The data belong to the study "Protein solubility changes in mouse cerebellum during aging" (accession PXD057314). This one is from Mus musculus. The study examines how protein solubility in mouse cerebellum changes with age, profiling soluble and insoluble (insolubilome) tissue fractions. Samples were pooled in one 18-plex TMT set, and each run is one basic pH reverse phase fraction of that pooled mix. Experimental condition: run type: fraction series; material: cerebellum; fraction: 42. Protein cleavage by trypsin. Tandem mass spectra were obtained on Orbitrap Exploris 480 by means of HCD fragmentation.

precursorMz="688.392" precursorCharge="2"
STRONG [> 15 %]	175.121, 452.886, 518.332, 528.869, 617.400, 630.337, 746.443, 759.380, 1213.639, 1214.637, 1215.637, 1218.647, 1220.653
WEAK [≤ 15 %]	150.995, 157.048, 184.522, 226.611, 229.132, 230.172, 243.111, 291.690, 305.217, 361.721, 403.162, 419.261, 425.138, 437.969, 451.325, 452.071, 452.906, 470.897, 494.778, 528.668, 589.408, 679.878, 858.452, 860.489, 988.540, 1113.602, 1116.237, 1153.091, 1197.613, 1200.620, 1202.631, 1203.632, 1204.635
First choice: (+304.21)-NVVENQAAAR, probability 99%
Mods: a TMTpro tag on the N-terminus; Calculated monoisotopic mass: 1374.7540 Da; Backbone bonds with an ion: 7 of 9; Source protein: Next to BRCA1 gene 1 protein (Nbr1, P97432); Taxon: Mus musculus
Matched peaks: 175.121 = y1; 229.132 = y2-NH3; 305.217 = whole tag; 419.261 = b1; 518.332 = b2; 589.408 = a3; 617.400 = b3; 630.337 = y6; 679.878 = parent-NH3++; 746.443 = b4; 759.380 = y7; 858.452 = y8; 860.489 = b5; 988.540 = b6; 1113.602 = b8-NH3